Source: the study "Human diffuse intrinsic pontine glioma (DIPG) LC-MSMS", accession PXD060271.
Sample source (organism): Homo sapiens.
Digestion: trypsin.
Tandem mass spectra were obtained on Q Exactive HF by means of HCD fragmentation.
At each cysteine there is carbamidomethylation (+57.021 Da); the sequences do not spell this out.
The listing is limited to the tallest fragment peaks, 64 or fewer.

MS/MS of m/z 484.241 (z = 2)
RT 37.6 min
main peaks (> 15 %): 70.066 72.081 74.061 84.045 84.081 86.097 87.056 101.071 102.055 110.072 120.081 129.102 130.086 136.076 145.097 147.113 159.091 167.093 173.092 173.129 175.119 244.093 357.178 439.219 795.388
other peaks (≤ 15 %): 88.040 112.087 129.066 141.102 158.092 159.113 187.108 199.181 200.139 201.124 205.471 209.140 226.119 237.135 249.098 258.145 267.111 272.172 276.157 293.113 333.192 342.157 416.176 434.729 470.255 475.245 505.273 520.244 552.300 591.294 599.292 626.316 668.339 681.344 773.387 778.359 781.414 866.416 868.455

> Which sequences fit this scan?
TANEIYEK
Probability: 99%

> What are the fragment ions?
74.061,a1
84.045,imm. E-H2O
84.081,imm. K-NH3
86.097,imm. L/I
87.056,imm. N
102.055,imm. E
129.102,y1-H2O
130.086,y1-NH3
136.076,imm. Y
145.097,a2
147.113,y1
173.092,b2
244.093,int NE
258.145,y2-H2O
276.157,y2
293.113,int YE
357.178,int NEI
416.176,b4
439.219,y3
520.244,int NEIY
552.300,y4
681.344,y5
778.359,y6-NH3
795.388,y6
866.416,y7